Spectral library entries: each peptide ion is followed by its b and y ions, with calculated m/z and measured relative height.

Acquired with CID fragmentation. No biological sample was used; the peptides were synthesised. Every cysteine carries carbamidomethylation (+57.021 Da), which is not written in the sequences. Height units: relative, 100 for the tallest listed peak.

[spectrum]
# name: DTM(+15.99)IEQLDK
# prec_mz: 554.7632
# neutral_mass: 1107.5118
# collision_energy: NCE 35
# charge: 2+
peak_mz;Intensity;label
217.082;9;b2
262.140;28;y2
316.666;1;y5++
364.117;44;b3
375.224;22;y3
446.726;92;y7++
477.201;35;b4
497.250;41;y8++
503.282;43;y4
606.244;24;b5
632.325;100;y5
734.303;10;b6
745.409;95;y6
847.387;30;b7
892.444;42;y7
962.414;23;b8

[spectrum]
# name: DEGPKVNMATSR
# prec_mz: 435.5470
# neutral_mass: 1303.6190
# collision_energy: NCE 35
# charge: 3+
peak_mz;Intensity;label
175.119;2;y1
217.622;14;y4++
245.077;22;b2
262.151;3;y2
283.142;3;y5++
302.098;3;b3
340.163;1;y6++
363.199;31;y3
370.682;4;b7++
389.697;2;y7++
399.151;1;b4
453.745;2;y8++
471.721;19;b9++
502.271;6;y9++
522.245;35;b10++
527.246;3;b5
530.782;100;y10++
565.276;3;y5
626.314;1;b6
740.357;6;b7
871.398;4;b8

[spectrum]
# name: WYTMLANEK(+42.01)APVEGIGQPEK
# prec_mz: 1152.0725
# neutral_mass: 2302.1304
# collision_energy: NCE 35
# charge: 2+
peak_mz;Intensity;label
373.208;12;y3
451.198;1;b3
558.288;12;y5
671.372;2;y6
695.322;2;b5
728.394;14;y7
766.359;5;b6
857.436;12;y8
861.457;1;y16++
880.402;2;b7
901.943;1;b16++
926.977;3;y17++
956.505;2;y9
977.501;6;y18++
1009.445;6;b8
1053.557;100;y10
1079.020;1;b19++
1124.595;51;y11
1179.550;8;b9
1250.587;20;b10
1294.700;23;y12
1423.743;11;y13
1446.709;5;b12
1537.786;23;y14
1575.751;5;b13
1608.823;18;y15
1632.773;1;b14
1721.907;4;y16
1745.857;8;b15
1930.937;11;b17

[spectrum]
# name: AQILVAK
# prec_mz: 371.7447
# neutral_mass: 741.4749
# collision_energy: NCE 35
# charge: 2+
peak_mz;Intensity;label
147.113;2;y1
200.103;39;b2
218.150;4;y2
313.187;10;b3
317.218;5;y3
336.226;7;y6++
426.271;3;b4
430.302;19;y4
525.340;3;b5
543.386;100;y5
596.377;3;b6

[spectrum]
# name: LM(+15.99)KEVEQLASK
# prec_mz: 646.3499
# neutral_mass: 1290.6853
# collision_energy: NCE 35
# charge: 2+
peak_mz;Intensity;label
234.145;10;y2
261.127;24;b2
305.182;14;y3
389.222;10;b3
418.266;10;y4
516.290;71;y9++
518.264;19;b4
529.781;5;b9++
546.325;29;y5
573.297;5;b10++
589.808;62;y10++
617.333;14;b5
675.367;38;y6
746.375;14;b6
774.436;57;y7
874.434;10;b7
903.478;86;y8
987.518;19;b8
1031.573;100;y9
1058.555;24;b9
1145.587;10;b10

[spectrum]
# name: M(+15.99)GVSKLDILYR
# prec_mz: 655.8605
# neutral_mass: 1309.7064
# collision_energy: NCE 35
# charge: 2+
peak_mz;Intensity;label
205.064;10;b2
304.133;29;b3
338.182;14;y2
391.165;5;b4
451.266;24;y3
460.782;5;y7++
504.298;19;y8++
519.260;5;b5
553.832;10;y9++
564.350;81;y4
568.805;10;b10++
582.343;5;y10++
632.344;14;b6
679.377;57;y5
747.371;43;b7
792.461;86;y6
860.455;10;b8
920.556;33;y7
973.539;10;b9
1007.588;100;y8
1136.602;5;b10

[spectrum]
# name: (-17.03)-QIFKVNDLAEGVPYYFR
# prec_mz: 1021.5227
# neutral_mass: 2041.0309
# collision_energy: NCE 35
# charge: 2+
peak_mz;Intensity;label
322.187;1;y2
485.251;3;y3
500.287;2;b4
571.298;3;b10++
599.355;15;b5
648.314;2;y4
649.343;1;b12++
697.869;1;b13++
713.398;5;b6
745.367;100;y5
771.883;1;y13++
828.425;17;b7
835.930;7;y14++
844.435;5;y6
901.457;36;y7
909.465;7;y15++
941.509;3;b8
1012.546;5;b9
1030.499;15;y8
1101.536;26;y9
1141.589;5;b10
1198.610;2;b11
1214.620;27;y10
1297.679;15;b12
1329.647;9;y11
1443.690;26;y12
1542.759;11;y13
1557.795;1;b14
1720.858;1;b15